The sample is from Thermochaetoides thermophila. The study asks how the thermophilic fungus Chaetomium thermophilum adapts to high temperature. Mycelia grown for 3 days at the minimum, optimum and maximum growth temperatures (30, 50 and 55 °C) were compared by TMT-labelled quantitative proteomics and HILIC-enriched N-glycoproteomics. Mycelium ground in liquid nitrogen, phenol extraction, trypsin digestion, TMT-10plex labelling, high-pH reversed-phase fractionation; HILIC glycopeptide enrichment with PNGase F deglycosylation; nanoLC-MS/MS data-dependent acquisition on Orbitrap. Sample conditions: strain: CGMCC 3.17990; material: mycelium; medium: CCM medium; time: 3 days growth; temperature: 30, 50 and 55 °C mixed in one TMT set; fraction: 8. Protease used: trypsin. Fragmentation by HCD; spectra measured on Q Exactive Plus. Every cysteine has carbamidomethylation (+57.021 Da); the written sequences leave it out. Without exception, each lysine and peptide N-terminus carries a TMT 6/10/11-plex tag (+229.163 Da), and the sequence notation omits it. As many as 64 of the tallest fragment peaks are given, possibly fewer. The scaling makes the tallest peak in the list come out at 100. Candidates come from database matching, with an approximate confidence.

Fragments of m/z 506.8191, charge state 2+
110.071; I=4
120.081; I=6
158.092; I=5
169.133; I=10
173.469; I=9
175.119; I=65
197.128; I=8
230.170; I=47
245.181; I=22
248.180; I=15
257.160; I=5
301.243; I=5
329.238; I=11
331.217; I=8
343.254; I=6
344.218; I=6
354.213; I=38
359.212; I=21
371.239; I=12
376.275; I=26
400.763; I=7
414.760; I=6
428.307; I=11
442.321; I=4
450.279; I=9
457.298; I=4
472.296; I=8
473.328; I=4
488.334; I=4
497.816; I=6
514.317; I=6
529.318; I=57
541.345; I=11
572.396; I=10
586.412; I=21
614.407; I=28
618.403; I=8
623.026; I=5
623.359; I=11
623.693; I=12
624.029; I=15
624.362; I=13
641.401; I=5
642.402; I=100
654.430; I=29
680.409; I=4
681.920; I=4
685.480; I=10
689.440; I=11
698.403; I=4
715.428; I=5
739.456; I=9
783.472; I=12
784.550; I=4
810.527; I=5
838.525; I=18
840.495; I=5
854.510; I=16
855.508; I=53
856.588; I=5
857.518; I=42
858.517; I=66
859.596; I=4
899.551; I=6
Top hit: ELGIPVR
P(correct): 0.98
Chemical formula: C43[13C]4H82N11[15N]O12
Precursor error: -4.3 ppm
Cleavages seen: 6 of 6
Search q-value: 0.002
Fragment ions:
110.071; I=4 [unknown]
120.081; I=6 [unknown]
158.092; I=5 [y1-NH3]
169.133; I=10 [unknown]
173.469; I=9 [unknown]
175.119; I=65 [y1]
197.128; I=8 [unknown]
230.170; I=47 [tag ion]
245.181; I=22 [unknown]
248.180; I=15 [unknown]
257.160; I=5 [y2-NH3]
301.243; I=5 [unknown]
329.238; I=11 [unknown]
331.217; I=8 [a1]
343.254; I=6 [unknown]
344.218; I=6 [unknown]
354.213; I=38 [y3-NH3]
359.212; I=21 [b1]
371.239; I=12 [y3]
376.275; I=26 [unknown]
400.763; I=7 [unknown]
414.760; I=6 [unknown]
428.307; I=11 [unknown]
442.321; I=4 [unknown]
450.279; I=9 [unknown]
457.298; I=4 [unknown]
472.296; I=8 [b2]
473.328; I=4 [unknown]
488.334; I=4 [unknown]
497.816; I=6 [precursor-H2O^2]
514.317; I=6 [unknown]
529.318; I=57 [b3]
541.345; I=11 [y5]
572.396; I=10 [unknown]
586.412; I=21 [unknown]
614.407; I=28 [a4]
618.403; I=8 [unknown]
623.026; I=5 [unknown]
623.359; I=11 [unknown]
623.693; I=12 [unknown]
624.029; I=15 [unknown]
624.362; I=13 [unknown]
641.401; I=5 [unknown]
642.402; I=100 [b4]
654.430; I=29 [y6]
680.409; I=4 [unknown]
681.920; I=4 [unknown]
685.480; I=10 [unknown]
689.440; I=11 [unknown]
698.403; I=4 [unknown]
715.428; I=5 [unknown]
739.456; I=9 [b5]
783.472; I=12 [unknown]
784.550; I=4 [unknown]
810.527; I=5 [a6]
838.525; I=18 [b6]
840.495; I=5 [unknown]
854.510; I=16 [unknown]
855.508; I=53 [unknown]
856.588; I=5 [unknown]
857.518; I=42 [unknown]
858.517; I=66 [unknown]
859.596; I=4 [unknown]
899.551; I=6 [unknown]